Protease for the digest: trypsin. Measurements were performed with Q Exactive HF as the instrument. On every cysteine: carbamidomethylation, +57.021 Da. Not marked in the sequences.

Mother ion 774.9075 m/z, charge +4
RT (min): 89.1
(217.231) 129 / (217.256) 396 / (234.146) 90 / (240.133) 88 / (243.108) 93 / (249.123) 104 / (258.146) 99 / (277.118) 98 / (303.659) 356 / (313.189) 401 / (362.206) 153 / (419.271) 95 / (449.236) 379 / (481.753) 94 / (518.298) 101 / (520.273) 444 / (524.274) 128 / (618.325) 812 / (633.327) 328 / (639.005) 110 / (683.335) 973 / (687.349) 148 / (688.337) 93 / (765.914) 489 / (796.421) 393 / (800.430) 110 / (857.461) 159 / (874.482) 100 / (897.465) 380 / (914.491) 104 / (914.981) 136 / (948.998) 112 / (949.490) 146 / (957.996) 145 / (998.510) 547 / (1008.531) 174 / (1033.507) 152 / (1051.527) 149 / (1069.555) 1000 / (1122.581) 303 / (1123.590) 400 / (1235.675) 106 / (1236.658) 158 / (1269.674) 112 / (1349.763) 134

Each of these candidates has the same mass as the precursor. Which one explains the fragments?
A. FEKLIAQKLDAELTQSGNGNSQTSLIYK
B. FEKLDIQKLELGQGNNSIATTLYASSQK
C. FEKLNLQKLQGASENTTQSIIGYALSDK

B
Looking at matched b and y ions, we get 2 for A, 18 for B and 2 for C.

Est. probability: 99%
Annotation: 243.108: internal GQG | 249.123: a2 | 258.146: y2-NH3 | 277.118: b2 | 362.206: y3 | 449.236: y4 | 518.298: b4 | 520.273: y5 | 633.327: b5 | 639.005: b17+++ | 683.335: y6 | 796.421: y7 | 800.430: b14++ | 857.461: b15++ | 874.482: b7 | 897.465: y8 | 914.491: b16++ | 948.998: b17-H2O++ | 949.490: b17-NH3++ | 957.996: b17++ | 998.510: y9 | 1051.527: y10-H2O | 1069.555: y10 | 1269.674: y12
Another precursor seems to contribute: QALIDYLIPMKDK, charge 2, m/z 774.43; its peaks: 313.189: b3 | 618.325: y5 | 1122.581: y9 | 1235.675: y10